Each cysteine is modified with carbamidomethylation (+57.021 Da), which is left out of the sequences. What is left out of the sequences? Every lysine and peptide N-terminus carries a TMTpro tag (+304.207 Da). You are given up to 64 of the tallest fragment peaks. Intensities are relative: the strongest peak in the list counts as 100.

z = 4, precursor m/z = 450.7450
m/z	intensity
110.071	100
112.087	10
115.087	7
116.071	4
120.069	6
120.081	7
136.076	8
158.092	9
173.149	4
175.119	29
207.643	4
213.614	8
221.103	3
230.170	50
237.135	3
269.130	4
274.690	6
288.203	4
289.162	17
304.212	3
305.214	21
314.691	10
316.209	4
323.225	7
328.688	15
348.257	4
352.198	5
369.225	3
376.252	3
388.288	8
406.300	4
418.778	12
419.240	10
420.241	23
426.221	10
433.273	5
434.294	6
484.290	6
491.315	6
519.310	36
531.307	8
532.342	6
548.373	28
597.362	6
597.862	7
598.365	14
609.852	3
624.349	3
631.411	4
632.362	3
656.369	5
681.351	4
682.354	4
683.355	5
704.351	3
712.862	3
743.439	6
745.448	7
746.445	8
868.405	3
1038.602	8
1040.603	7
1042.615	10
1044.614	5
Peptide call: AGFRPVEAGGQHGGR - 0.99
Molecular formula: C71[13C]7H123N25[15N]2O22; Mass error: -0.1 ppm; Share of listed intensity explained: 38%; Bonds covered: 7 of 14; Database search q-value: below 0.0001; From protein: Protein CASC3 (CASC3, O15234); Measured neutral mass: 1798.951 Da
Peaks accounted for: 110.07 = imm(H), 175.12 = y1, 305.21 = tag ion, 289.16 = y3, 112.09 = imm(R-NH3), 426.22 = y4, 158.09 = y1-NH3, 531.31 = b7^2, 213.61 = y4^2, 120.08 = imm(F), 433.27 = b2, 348.26 = a1, 269.13 = y5-NH3^2, 704.35 = y14-NH3^2, 376.25 = b1, 712.86 = y14^2, 868.41 = y9

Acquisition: The sample is from Homo sapiens. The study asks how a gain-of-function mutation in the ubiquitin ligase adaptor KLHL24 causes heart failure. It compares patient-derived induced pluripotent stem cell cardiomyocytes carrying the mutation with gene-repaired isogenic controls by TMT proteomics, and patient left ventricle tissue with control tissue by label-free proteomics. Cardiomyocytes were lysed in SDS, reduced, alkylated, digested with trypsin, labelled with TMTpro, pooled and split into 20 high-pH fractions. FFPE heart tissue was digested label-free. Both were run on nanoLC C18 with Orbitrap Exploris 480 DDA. The peptides result from digestion with trypsin. Recorded with HCD fragmentation (instrument: Orbitrap Exploris 480).